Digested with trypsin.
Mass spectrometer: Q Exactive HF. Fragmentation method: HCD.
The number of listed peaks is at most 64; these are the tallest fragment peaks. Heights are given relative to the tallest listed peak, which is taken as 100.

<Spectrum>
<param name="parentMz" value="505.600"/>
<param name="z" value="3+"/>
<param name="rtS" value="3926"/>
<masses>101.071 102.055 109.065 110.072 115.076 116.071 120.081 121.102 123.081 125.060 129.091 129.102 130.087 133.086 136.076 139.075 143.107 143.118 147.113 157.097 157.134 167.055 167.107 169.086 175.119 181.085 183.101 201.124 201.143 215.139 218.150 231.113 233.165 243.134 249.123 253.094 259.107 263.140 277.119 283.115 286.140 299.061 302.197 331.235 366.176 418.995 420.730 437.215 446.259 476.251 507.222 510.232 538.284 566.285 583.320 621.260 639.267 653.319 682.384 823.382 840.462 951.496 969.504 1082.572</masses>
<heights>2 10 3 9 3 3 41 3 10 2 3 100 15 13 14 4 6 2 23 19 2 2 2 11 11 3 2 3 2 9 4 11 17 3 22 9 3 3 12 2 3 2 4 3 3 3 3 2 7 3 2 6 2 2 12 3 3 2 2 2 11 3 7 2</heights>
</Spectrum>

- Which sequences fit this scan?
    GVEFLEGTVHDIAK 99%

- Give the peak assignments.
  129.102,a2
120.081,immonium F
147.113,y1
249.123,int EF-CO
157.097,b2
130.087,y1-NH3
583.320,y5
277.119,int EF
840.462,y8
102.055,immonium E
110.072,immonium H
253.094,int HD
215.139,int LE-CO
969.504,y9
446.259,y4
218.150,y2
243.134,int LE
259.107,int EF-H2O
951.496,y9-H2O
286.140,b3
476.251,y9-H2O(2+)
420.730,y8(2+)
366.176,int HDI
201.124,y2-NH3
331.235,y3
566.285,y5-NH3
1082.572,y10
437.215,int HDIA
682.384,y6

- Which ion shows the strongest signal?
  m/z 129.102 = a2; the first 2 residues (GV), charge 1+, minus CO.

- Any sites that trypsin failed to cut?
  No, none.

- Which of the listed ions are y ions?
  y1, y2, y3, y4, y5, y6, y8, y9 and y10.